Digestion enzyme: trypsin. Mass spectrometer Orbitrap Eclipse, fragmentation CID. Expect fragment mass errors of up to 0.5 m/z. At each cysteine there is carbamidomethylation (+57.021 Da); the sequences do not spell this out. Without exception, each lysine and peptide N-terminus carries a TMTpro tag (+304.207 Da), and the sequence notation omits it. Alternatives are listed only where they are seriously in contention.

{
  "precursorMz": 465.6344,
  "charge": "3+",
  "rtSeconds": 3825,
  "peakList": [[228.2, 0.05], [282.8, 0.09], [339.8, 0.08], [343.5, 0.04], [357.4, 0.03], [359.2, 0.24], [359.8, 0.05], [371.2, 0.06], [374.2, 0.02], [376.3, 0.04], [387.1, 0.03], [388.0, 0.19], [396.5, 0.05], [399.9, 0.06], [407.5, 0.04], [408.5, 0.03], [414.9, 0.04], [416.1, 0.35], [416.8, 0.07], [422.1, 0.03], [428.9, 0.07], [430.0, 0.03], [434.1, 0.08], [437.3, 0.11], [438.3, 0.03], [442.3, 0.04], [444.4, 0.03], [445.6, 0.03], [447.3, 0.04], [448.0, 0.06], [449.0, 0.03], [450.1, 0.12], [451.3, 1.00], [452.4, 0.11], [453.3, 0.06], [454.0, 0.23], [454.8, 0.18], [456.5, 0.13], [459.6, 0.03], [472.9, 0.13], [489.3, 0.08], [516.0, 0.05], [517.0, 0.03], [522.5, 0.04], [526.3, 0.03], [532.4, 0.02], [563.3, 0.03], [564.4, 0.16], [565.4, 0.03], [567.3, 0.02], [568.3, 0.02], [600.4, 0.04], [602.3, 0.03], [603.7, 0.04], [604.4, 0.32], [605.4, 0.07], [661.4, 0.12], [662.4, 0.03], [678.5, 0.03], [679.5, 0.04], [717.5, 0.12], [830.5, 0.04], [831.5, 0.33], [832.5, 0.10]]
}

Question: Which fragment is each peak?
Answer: y1 +K = 451.3, y2 +I = 564.4, y2^2 = 282.8, y3 +N = 678.5, y3^2 = 339.8, y5^2 +DI = 454.0, b1 +A = 376.3, b2 +L = 489.3, b3 +D = 604.4, b4 +I = 717.5, b4^2 = 359.2, b5 +N = 831.5, b5^2 = 416.1, b6^2 +I = 472.9, y3-NH3 = 661.4, y1+i = 452.4, y2+i = 565.4, b3+i = 605.4, y3-NH3+i = 662.4, b5+i = 832.5

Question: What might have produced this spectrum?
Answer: ALDINIK
Chance of being right: 0.85
Next best: ALDLNLK (0.15)
The sequence fits with Ile and with Leu.

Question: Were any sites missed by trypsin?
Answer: It has none.

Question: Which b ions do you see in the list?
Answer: b1, b2, b3, b4, b5 and b6.

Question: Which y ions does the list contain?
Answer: y1, y2, y3 and y5.

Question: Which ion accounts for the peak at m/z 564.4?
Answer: The ion at m/z 564.4 is y2, corresponding to the last 2 residues (IK), charge 1+.